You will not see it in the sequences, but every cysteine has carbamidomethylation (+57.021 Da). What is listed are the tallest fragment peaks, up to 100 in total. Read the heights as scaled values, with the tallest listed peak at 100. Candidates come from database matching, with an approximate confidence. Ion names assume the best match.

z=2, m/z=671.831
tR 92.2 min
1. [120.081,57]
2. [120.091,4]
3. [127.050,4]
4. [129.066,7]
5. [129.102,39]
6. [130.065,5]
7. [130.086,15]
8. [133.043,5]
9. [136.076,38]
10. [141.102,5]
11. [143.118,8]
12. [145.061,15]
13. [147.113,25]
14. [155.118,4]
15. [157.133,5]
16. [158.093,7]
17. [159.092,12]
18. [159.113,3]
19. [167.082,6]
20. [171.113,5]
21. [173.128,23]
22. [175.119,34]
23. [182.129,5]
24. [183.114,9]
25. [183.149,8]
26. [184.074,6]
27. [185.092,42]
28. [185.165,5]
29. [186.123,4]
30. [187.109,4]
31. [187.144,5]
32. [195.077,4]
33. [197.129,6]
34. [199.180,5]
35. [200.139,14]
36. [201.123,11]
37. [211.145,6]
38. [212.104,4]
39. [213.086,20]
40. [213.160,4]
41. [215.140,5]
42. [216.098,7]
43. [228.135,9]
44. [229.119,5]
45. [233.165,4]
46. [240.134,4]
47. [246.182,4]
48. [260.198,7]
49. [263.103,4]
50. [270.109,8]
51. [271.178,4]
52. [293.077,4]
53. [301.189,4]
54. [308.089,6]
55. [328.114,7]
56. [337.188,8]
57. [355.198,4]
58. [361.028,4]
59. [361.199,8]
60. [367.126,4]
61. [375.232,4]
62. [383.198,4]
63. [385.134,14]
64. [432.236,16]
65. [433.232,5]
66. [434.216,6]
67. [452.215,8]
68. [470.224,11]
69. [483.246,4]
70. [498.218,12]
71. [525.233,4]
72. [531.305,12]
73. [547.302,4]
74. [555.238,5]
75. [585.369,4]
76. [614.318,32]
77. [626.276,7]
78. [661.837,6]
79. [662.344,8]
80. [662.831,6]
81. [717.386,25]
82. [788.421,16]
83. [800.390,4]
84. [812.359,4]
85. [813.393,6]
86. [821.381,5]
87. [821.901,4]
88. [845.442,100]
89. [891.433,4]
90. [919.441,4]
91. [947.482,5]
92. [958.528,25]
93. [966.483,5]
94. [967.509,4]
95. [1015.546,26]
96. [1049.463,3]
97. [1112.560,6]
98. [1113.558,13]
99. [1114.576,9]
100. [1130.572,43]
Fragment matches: 175.119 (y1); 361.199 (y2); 432.236 (y3); 531.305 (y4); 717.386 (y5); 788.421 (y6); 845.442 (y7); 958.528 (y8); 1015.546 (y9); 1130.572 (y10); 614.318 (y11(2+)); 213.086 (b2); 328.114 (b3); 385.134 (b4); 498.218 (b5); 555.238 (b6); 626.276 (b7); 812.359 (b8); 158.093 (y1-NH3); 1113.558 (y10-NH3); 195.077 (b2-H2O); 367.126 (b4-H2O); 185.092 (a2); 470.224 (a5); 662.831 (precursor-H2O(2+)); 129.066 (int(GA)); 143.118 (int(GI-CO)); 171.113 (int(GI)); 228.135 (int(GIG)); 270.109 (int(PN(deam)G)); 159.092 (imm(W))
Proposed peptides:
* DPN(deam)GIGAWVAWR (confidence 0.99)
Modifications: deamidation on N3; Chemical formula: C62H87N17O17; Intensity explained: 50%; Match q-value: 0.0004; Neutral mass: 1341.647 Da

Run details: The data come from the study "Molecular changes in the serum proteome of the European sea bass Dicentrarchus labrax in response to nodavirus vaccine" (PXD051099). In terms of species, the sample is from Dicentrarchus labrax. The sample: material: blood serum. Cleavage enzyme: trypsin. Recorded on Orbitrap Exploris 480.